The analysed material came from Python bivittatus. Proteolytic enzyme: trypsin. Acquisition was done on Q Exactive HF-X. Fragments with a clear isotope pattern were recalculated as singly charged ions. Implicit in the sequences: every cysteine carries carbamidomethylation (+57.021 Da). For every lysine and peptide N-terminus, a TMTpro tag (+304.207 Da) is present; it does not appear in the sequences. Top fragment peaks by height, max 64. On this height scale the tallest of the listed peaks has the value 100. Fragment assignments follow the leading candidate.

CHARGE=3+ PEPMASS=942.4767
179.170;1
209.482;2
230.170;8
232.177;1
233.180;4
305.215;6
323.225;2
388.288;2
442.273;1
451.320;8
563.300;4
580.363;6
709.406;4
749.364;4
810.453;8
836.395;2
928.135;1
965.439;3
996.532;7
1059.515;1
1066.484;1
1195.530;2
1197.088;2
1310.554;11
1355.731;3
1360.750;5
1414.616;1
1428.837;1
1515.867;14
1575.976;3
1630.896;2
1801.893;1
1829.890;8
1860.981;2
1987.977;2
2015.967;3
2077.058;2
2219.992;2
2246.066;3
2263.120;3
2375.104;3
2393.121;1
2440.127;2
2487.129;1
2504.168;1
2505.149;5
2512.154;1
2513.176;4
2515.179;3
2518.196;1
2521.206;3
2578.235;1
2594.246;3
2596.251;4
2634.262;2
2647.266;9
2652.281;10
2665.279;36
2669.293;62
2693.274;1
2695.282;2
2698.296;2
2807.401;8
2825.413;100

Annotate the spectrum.
305.22 whole tag, 451.32 y1, 563.30 b2, 580.36 y2, 709.41 y3, 749.36 b4, 810.45 y4, 836.40 b5, 965.44 b6, 996.53 y5, 1066.48 b7, 1195.53 b8, 1310.55 b9, 1428.84 y6, 1515.87 y7, 1630.90 y8, 1801.89 a11, 1829.89 b11, 1860.98 y10, 1987.98 a12, 2015.97 b12, 2077.06 y12, 2246.07 b14, 2263.12 y14, 2375.10 b15, 2825.41 parent

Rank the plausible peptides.
EEGESETEDSKWTEEK
Estimated confidence: confident, 99%

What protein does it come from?
Adipocyte enhancer-binding protein 1 (AEBP1, A0A9F2PL21), residues 389 to 404.